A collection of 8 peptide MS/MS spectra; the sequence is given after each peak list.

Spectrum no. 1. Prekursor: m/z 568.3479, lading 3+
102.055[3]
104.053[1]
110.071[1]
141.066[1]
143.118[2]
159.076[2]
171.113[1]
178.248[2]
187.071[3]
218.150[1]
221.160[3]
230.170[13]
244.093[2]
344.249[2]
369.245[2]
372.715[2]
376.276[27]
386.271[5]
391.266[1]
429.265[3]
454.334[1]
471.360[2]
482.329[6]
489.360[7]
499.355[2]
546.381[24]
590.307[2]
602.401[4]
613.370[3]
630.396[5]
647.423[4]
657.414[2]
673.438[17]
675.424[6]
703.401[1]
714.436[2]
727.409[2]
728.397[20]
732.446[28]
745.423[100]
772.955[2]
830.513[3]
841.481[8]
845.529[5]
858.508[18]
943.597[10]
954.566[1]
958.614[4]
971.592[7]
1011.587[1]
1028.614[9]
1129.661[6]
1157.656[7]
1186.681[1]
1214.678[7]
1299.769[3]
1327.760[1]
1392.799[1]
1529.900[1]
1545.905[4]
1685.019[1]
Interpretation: [+229.1629]-RLMDLLGEGLK[+229.1629]
Confidence in the match: 0.99
Could also be: none
Ion assignments:
102.055[3] [immonium E]
104.053[1] [immonium M]
110.071[1] [none]
141.066[1] [none]
143.118[2] [int LG-CO]
159.076[2] [int GE-CO]
171.113[1] [int LG]
178.248[2] [none]
187.071[3] [int GE]
218.150[1] [none]
221.160[3] [none]
230.170[13] [cleaved tag]
244.093[2] [int GEG]
344.249[2] [none]
369.245[2] [none]
372.715[2] [none]
376.276[27] [y1]
386.271[5] [b1]
391.266[1] [none]
429.265[3] [none]
454.334[1] [none]
471.360[2] [a2]
482.329[6] [b2-NH3]
489.360[7] [y2]
499.355[2] [b2]
546.381[24] [y3]
590.307[2] [none]
602.401[4] [a3]
613.370[3] [b3-NH3]
630.396[5] [b3]
647.423[4] [none]
657.414[2] [y4-H2O]
673.438[17] [none]
675.424[6] [y4]
703.401[1] [none]
714.436[2] [y5-H2O]
727.409[2] [b4-H2O]
728.397[20] [b4-NH3]
732.446[28] [y5]
745.423[100] [b4]
772.955[2] [none]
830.513[3] [a5]
841.481[8] [b5-NH3]
845.529[5] [y6]
858.508[18] [b5]
943.597[10] [a6]
954.566[1] [b6-NH3]
958.614[4] [y7]
971.592[7] [b6]
1011.587[1] [b7-NH3]
1028.614[9] [b7]
1129.661[6] [a8]
1157.656[7] [b8]
1186.681[1] [y9-H2O]
1214.678[7] [b9]
1299.769[3] [a10]
1327.760[1] [b10]
1392.799[1] [none]
1529.900[1] [none]
1545.905[4] [none]
1685.019[1] [none]

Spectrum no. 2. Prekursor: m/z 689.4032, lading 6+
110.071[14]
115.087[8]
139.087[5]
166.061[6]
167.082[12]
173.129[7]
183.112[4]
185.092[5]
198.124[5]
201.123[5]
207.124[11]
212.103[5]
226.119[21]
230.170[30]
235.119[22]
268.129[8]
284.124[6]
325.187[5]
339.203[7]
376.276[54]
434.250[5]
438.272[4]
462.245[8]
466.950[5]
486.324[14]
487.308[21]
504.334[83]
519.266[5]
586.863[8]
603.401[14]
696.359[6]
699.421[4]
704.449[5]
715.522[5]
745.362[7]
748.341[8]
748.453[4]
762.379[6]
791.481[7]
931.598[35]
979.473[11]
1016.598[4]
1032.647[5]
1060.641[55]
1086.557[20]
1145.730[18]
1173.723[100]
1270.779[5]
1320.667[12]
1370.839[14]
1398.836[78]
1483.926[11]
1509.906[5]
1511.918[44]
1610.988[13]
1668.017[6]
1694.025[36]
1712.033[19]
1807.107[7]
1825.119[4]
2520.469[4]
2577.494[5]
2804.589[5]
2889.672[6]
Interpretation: K[+229.1629]K[+229.1629]TDELPQLVTLPHPNLHGPEILDVPSTVQK[+229.1629]
Confidence in the match: 0.99
Could also be: none
Ion assignments:
110.071[14] [immonium H]
115.087[8] [none]
139.087[5] [none]
166.061[6] [none]
167.082[12] [int PS-H2O]
173.129[7] [int VT-CO]
183.112[4] [int VT-H2O]
185.092[5] [int PS]
198.124[5] [int PQ-CO]
201.123[5] [int VT]
207.124[11] [int PH-CO]
212.103[5] [int PN]
226.119[21] [int PQ]
230.170[30] [cleaved tag]
235.119[22] [int PH]
268.129[8] [none]
284.124[6] [int GPE]
325.187[5] [int PNL]
339.203[7] [int LPQ]
376.276[54] [y1]
434.250[5] [none]
438.272[4] [int PQLV]
462.245[8] [int HPNL]
466.950[5] [b8^3+]
486.324[14] [y2-H2O]
487.308[21] [y2-NH3]
504.334[83] [y2]
519.266[5] [int PNLHG]
586.863[8] [none]
603.401[14] [y3]
696.359[6] [int PHPNLH]
699.421[4] [none]
704.449[5] [y4]
715.522[5] [b2]
745.362[7] [none]
748.341[8] [none]
748.453[4] [none]
762.379[6] [none]
791.481[7] [y5]
931.598[35] [b4]
979.473[11] [none]
1016.598[4] [none]
1032.647[5] [a5]
1060.641[55] [b5]
1086.557[20] [none]
1145.730[18] [a6]
1173.723[100] [b6]
1270.779[5] [b7]
1320.667[12] [none]
1370.839[14] [a8]
1398.836[78] [b8]
1483.926[11] [a9]
1509.906[5] [none]
1511.918[44] [b9]
1610.988[13] [b10]
1668.017[6] [none]
1694.025[36] [b11-H2O]
1712.033[19] [b11]
1807.107[7] [b12-H2O]
1825.119[4] [b12]
2520.469[4] [b18]
2577.494[5] [b19]
2804.589[5] [none]
2889.672[6] [none]

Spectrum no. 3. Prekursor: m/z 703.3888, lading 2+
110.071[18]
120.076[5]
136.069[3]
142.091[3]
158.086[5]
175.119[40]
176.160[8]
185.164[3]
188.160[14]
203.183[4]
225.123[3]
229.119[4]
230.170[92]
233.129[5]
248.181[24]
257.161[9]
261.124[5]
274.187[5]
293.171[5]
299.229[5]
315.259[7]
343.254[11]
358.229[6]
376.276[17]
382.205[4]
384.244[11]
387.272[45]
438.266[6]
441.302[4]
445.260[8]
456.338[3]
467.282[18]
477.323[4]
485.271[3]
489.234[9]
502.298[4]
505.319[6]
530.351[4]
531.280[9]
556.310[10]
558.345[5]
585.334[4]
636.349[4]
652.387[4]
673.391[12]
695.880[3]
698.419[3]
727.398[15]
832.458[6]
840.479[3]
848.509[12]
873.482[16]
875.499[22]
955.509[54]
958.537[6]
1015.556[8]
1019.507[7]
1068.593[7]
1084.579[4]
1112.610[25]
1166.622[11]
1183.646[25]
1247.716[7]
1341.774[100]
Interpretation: [+229.1629]-PGM[+15.9949]PYLDIVR
Confidence in the match: 0.98
Could also be: none
Ion assignments:
110.071[18] [none]
120.076[5] [none]
136.069[3] [none]
142.091[3] [none]
158.086[5] [none]
175.119[40] [y1]
176.160[8] [none]
185.164[3] [none]
188.160[14] [none]
203.183[4] [none]
225.123[3] [none]
229.119[4] [none]
230.170[92] [cleaved tag]
233.129[5] [none]
248.181[24] [none]
257.161[9] [y2-NH3]
261.124[5] [none]
274.187[5] [y2]
293.171[5] [none]
299.229[5] [a1]
315.259[7] [none]
343.254[11] [none]
358.229[6] [none]
376.276[17] [none]
382.205[4] [none]
384.244[11] [b2]
387.272[45] [y3]
438.266[6] [none]
441.302[4] [none]
445.260[8] [none]
456.338[3] [none]
467.282[18] [b3-CH4SO]
477.323[4] [none]
485.271[3] [y4-NH3]
489.234[9] [none]
502.298[4] [y4]
505.319[6] [none]
530.351[4] [none]
531.280[9] [b3]
556.310[10] [none]
558.345[5] [none]
585.334[4] [none]
636.349[4] [none]
652.387[4] [none]
673.391[12] [none]
695.880[3] [none]
698.419[3] [none]
727.398[15] [b5-CH4SO]
832.458[6] [none]
840.479[3] [b6-CH4SO]
848.509[12] [none]
873.482[16] [none]
875.499[22] [y7]
955.509[54] [b7-CH4SO]
958.537[6] [y8-CH4SO]
1015.556[8] [y9-CH4SO]
1019.507[7] [b7]
1068.593[7] [b8-CH4SO]
1084.579[4] [none]
1112.610[25] [none]
1166.622[11] [none]
1183.646[25] [none]
1247.716[7] [none]
1341.774[100] [none]

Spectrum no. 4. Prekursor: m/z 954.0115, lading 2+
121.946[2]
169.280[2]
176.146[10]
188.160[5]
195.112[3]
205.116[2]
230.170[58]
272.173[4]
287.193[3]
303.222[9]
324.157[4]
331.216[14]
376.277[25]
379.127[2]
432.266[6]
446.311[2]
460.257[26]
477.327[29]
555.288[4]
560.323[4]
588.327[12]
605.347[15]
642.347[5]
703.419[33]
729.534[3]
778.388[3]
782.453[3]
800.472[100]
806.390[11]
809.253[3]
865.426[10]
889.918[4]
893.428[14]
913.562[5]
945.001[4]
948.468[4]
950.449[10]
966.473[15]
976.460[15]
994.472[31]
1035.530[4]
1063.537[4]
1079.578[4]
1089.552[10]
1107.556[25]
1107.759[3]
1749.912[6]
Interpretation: [+229.1629]-TEQW[+31.9898]STLPPETK[+229.1629]
Confidence in the match: 0.90
Could also be: none
Ion assignments:
121.946[2] [none]
169.280[2] [none]
176.146[10] [none]
188.160[5] [none]
195.112[3] [int PP]
205.116[2] [none]
230.170[58] [cleaved tag]
272.173[4] [none]
287.193[3] [none]
303.222[9] [a1]
324.157[4] [int PPE]
331.216[14] [b1]
376.277[25] [y1]
379.127[2] [none]
432.266[6] [a2]
446.311[2] [none]
460.257[26] [b2]
477.327[29] [y2]
555.288[4] [none]
560.323[4] [a3]
588.327[12] [b3]
605.347[15] [none]
642.347[5] [none]
703.419[33] [y4]
729.534[3] [none]
778.388[3] [none]
782.453[3] [y5-H2O]
800.472[100] [y5]
806.390[11] [b4]
809.253[3] [none]
865.426[10] [a5]
889.918[4] [none]
893.428[14] [b5]
913.562[5] [y6]
945.001[4] [prec-H2O^2+]
948.468[4] [none]
950.449[10] [none]
966.473[15] [a6]
976.460[15] [b6-H2O]
994.472[31] [b6]
1035.530[4] [none]
1063.537[4] [none]
1079.578[4] [none]
1089.552[10] [b7-H2O]
1107.556[25] [b7]
1107.759[3] [none]
1749.912[6] [none]

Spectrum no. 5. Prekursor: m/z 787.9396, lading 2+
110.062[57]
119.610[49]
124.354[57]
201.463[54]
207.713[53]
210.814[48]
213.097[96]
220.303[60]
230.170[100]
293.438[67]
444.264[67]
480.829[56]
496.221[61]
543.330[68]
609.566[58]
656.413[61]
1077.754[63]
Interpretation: [+229.1629]-VDVIPVNLPGEHG
Confidence in the match: 0.85
Could also be: none
Ion assignments:
110.062[57] [none]
119.610[49] [none]
124.354[57] [none]
201.463[54] [none]
207.713[53] [none]
210.814[48] [none]
213.097[96] [y2]
220.303[60] [none]
230.170[100] [cleaved tag]
293.438[67] [none]
444.264[67] [b2]
480.829[56] [none]
496.221[61] [y5]
543.330[68] [b3]
609.566[58] [none]
656.413[61] [b4]
1077.754[63] [none]

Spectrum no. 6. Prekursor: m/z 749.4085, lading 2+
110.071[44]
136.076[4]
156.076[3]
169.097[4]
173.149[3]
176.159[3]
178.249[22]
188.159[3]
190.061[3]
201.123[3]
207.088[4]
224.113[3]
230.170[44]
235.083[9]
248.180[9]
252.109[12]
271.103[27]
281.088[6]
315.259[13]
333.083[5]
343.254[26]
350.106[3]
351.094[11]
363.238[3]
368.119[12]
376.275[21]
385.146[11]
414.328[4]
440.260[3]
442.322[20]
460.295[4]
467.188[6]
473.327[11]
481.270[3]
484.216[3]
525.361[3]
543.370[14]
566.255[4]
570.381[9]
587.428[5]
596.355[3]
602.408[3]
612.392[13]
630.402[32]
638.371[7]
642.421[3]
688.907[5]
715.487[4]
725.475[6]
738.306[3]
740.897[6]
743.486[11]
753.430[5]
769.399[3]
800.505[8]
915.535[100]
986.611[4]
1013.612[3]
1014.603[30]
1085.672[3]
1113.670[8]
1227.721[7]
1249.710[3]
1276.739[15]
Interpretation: [+229.1629]-LVTSIGDVVNHD
Confidence in the match: 0.99
Could also be: none
Ion assignments:
110.071[44] [immonium H]
136.076[4] [none]
156.076[3] [none]
169.097[4] [none]
173.149[3] [none]
176.159[3] [none]
178.249[22] [none]
188.159[3] [none]
190.061[3] [none]
201.123[3] [int VT]
207.088[4] [none]
224.113[3] [int NH-CO]
230.170[44] [cleaved tag]
235.083[9] [none]
248.180[9] [none]
252.109[12] [int NH]
271.103[27] [y2]
281.088[6] [none]
315.259[13] [a1]
333.083[5] [none]
343.254[26] [b1]
350.106[3] [none]
351.094[11] [none]
363.238[3] [none]
368.119[12] [y3-NH3]
376.275[21] [none]
385.146[11] [y3]
414.328[4] [a2]
440.260[3] [none]
442.322[20] [b2]
460.295[4] [none]
467.188[6] [y4-NH3]
473.327[11] [none]
481.270[3] [none]
484.216[3] [y4]
525.361[3] [b3-H2O]
543.370[14] [b3]
566.255[4] [y5-NH3]
570.381[9] [none]
587.428[5] [none]
596.355[3] [none]
602.408[3] [a4]
612.392[13] [b4-H2O]
630.402[32] [b4]
638.371[7] [none]
642.421[3] [none]
688.907[5] [none]
715.487[4] [a5]
725.475[6] [b5-H2O]
738.306[3] [y7-NH3]
740.897[6] [prec-NH3^2+]
743.486[11] [b5]
753.430[5] [none]
769.399[3] [none]
800.505[8] [b6]
915.535[100] [b7]
986.611[4] [a8]
1013.612[3] [none]
1014.603[30] [b8]
1085.672[3] [a9]
1113.670[8] [b9]
1227.721[7] [b10]
1249.710[3] [none]
1276.739[15] [none]

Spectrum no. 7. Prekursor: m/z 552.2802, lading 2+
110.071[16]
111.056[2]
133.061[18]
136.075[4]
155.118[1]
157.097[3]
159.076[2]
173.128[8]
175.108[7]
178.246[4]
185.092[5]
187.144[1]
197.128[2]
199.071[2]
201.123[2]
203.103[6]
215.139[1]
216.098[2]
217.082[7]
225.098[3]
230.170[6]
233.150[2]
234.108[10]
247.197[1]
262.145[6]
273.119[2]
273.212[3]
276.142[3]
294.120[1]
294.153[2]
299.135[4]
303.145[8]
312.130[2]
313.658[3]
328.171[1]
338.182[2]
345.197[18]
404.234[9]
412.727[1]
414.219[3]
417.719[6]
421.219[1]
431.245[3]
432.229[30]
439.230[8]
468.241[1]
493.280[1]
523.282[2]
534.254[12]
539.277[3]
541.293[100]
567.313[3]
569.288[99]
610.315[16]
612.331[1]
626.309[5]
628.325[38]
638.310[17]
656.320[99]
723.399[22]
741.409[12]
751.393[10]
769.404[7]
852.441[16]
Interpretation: [+229.1629]-DSHSLTTN
Confidence in the match: 0.99
Could also be: none
Ion assignments:
110.071[16] [immonium H]
111.056[2] [none]
133.061[18] [y1]
136.075[4] [none]
155.118[1] [none]
157.097[3] [none]
159.076[2] [none]
173.128[8] [int SL-CO]
175.108[7] [int TT-CO]
178.246[4] [none]
185.092[5] [int TT-H2O]
187.144[1] [int LT-CO]
197.128[2] [int LT-H2O]
199.071[2] [none]
201.123[2] [int SL]
203.103[6] [int TT]
215.139[1] [int LT]
216.098[2] [y2-H2O]
217.082[7] [y2-NH3]
225.098[3] [int SH]
230.170[6] [cleaved tag]
233.150[2] [none]
234.108[10] [y2]
247.197[1] [none]
262.145[6] [none]
273.119[2] [none]
273.212[3] [none]
276.142[3] [none]
294.120[1] [int SHS-H2O]
294.153[2] [none]
299.135[4] [none]
303.145[8] [none]
312.130[2] [int SHS]
313.658[3] [none]
328.171[1] [none]
338.182[2] [int HSL]
345.197[18] [b1]
404.234[9] [a2]
412.727[1] [none]
414.219[3] [b2-H2O]
417.719[6] [none]
421.219[1] [none]
431.245[3] [none]
432.229[30] [b2]
439.230[8] [int HSLT]
468.241[1] [none]
493.280[1] [none]
523.282[2] [none]
534.254[12] [none]
539.277[3] [none]
541.293[100] [a3]
567.313[3] [none]
569.288[99] [b3]
610.315[16] [none]
612.331[1] [none]
626.309[5] [none]
628.325[38] [a4]
638.310[17] [b4-H2O]
656.320[99] [b4]
723.399[22] [none]
741.409[12] [a5]
751.393[10] [b5-H2O]
769.404[7] [b5]
852.441[16] [b6-H2O]

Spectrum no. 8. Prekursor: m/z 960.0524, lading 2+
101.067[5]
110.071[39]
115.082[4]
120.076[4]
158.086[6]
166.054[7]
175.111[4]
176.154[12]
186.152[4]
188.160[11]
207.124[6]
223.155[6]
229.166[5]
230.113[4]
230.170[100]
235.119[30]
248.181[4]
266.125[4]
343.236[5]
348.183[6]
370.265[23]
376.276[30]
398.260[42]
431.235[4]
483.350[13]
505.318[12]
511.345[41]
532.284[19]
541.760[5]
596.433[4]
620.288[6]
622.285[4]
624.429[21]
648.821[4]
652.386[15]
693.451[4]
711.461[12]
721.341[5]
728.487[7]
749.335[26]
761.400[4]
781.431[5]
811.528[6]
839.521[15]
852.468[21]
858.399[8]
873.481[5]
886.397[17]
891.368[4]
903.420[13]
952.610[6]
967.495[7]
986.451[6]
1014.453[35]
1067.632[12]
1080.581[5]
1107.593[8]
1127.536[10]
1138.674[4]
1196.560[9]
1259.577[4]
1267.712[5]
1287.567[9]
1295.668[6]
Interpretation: [+229.1629]-PALLSQIDAEFEK[+229.1629]
Confidence in the match: 0.99
Could also be: none
Ion assignments:
101.067[5] [none]
110.071[39] [none]
115.082[4] [none]
120.076[4] [none]
158.086[6] [none]
166.054[7] [none]
175.111[4] [none]
176.154[12] [none]
186.152[4] [none]
188.160[11] [none]
207.124[6] [none]
223.155[6] [none]
229.166[5] [none]
230.113[4] [none]
230.170[100] [cleaved tag]
235.119[30] [none]
248.181[4] [none]
266.125[4] [none]
343.236[5] [none]
348.183[6] [none]
370.265[23] [a2]
376.276[30] [y1]
398.260[42] [b2]
431.235[4] [none]
483.350[13] [a3]
505.318[12] [y2]
511.345[41] [b3]
532.284[19] [y7-NH3^2+]
541.760[5] [none]
596.433[4] [a4]
620.288[6] [none]
622.285[4] [none]
624.429[21] [b4]
648.821[4] [none]
652.386[15] [y3]
693.451[4] [b5-H2O]
711.461[12] [b5]
721.341[5] [none]
728.487[7] [none]
749.335[26] [none]
761.400[4] [none]
781.431[5] [y4]
811.528[6] [a6]
839.521[15] [b6]
852.468[21] [y5]
858.399[8] [none]
873.481[5] [none]
886.397[17] [none]
891.368[4] [none]
903.420[13] [none]
952.610[6] [b7]
967.495[7] [y6]
986.451[6] [none]
1014.453[35] [none]
1067.632[12] [b8]
1080.581[5] [y7]
1107.593[8] [none]
1127.536[10] [none]
1138.674[4] [b9]
1196.560[9] [none]
1259.577[4] [none]
1267.712[5] [b10]
1287.567[9] [none]
1295.668[6] [y9]

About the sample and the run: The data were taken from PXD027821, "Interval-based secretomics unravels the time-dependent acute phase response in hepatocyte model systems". Organism(s): Homo sapiens. The proteins underwent trypsin digestion. Source instrument: Q Exactive.